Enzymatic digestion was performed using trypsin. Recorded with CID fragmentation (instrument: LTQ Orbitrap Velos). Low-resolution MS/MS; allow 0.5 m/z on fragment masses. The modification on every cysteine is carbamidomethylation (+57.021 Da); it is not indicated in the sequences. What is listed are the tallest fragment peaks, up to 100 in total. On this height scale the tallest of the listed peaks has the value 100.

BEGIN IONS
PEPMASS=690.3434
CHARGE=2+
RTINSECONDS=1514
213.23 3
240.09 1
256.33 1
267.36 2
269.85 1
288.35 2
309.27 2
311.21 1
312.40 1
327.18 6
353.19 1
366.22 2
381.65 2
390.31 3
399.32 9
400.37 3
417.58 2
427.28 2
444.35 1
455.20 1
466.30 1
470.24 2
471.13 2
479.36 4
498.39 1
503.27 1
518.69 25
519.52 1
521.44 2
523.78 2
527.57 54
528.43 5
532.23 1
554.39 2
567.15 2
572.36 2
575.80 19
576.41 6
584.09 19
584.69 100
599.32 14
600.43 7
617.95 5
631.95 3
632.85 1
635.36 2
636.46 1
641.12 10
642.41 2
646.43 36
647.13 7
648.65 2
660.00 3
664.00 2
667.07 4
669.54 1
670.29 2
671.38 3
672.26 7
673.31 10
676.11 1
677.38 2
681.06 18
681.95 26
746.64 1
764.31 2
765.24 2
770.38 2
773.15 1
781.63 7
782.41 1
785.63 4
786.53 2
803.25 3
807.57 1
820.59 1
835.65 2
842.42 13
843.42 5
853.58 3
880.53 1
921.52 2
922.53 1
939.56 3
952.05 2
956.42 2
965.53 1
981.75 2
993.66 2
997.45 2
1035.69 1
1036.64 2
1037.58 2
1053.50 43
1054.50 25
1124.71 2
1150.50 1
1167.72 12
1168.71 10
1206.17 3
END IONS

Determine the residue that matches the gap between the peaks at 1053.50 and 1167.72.
Taking the difference yields 114.22, in agreement with asparagine (N), residue mass 114.04.

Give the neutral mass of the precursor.
1378.672 Da; that is (m/z − 1.00728) times 2.

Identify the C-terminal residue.
Arginine, i.e. R.

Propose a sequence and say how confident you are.
VINPNGWAESHR
How sure: 0.99

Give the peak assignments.
399.32 [y_3] | 599.32 [y_5] | 842.42 [y_7] | 956.42 [y_8] | 1053.50 [y_9] | 527.57 [y_9++] | 1167.72 [y_10] | 584.69 [y_10++] | 641.12 [y_11++] | 213.23 [b_2] | 327.18 [b_3] | 781.63 [b_7] | 939.56 [y_8-NH3] | 1036.64 [y_9-NH3] | 309.27 [b_3-H2O] | 681.06 [p-H2O++] | 400.37 [y_3 isotope] | 600.43 [y_5 isotope] | 843.42 [y_7 isotope] | 1054.50 [y_9 isotope] | 1168.71 [y_10 isotope]

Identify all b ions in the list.
b2, b3 and b7.